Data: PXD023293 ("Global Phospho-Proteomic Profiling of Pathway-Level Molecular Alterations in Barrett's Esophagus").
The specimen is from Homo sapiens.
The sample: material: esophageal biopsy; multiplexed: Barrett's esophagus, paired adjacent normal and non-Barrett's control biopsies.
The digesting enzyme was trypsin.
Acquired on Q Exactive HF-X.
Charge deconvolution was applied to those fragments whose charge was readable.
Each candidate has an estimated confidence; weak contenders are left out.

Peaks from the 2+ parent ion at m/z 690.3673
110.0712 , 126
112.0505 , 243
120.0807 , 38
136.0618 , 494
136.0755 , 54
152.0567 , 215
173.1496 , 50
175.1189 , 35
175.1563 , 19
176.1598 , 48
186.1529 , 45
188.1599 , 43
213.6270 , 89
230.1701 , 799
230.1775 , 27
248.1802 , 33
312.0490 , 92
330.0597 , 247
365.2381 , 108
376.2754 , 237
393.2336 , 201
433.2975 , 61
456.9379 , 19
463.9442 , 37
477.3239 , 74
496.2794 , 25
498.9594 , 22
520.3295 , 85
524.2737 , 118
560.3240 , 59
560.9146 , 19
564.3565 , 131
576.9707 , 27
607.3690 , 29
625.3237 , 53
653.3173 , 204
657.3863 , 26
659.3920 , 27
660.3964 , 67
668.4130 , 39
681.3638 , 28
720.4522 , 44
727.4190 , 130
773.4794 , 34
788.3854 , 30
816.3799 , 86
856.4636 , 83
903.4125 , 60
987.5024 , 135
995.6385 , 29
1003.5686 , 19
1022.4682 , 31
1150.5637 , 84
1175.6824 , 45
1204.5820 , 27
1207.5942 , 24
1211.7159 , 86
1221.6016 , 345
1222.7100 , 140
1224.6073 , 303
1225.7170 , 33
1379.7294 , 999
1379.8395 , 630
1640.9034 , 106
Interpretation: (+229.16)-YMEYSTK(+229.16)
Reliability: near certain, 99%
Monoisotopic mass: 1378.7208 Da | Precursor mass error: -0.6 ppm | Matched intensity: 45% | Backbone bonds with an ion: 6 of 6 | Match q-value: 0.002 | From protein: Diacylglycerol kinase alpha (DGKA, P23743) | Organism: Homo sapiens | Precursor neutral mass: 1378.720 Da
Marked peaks: immonium Y = 136.0755, tag ion = 230.1701, a1 = 365.2381, y1 = 376.2754, b1 = 393.2336, y2 = 477.3239, a2 = 496.2794, b2 = 524.2737, y3 = 564.3565, a3 = 625.3237, b3 = 653.3173, precursor-H2O++ = 681.3638, y4 = 727.4190, a4 = 788.3854, b4 = 816.3799, y5 = 856.4636, b5 = 903.4125, y6 = 987.5024, precursor = 1379.7294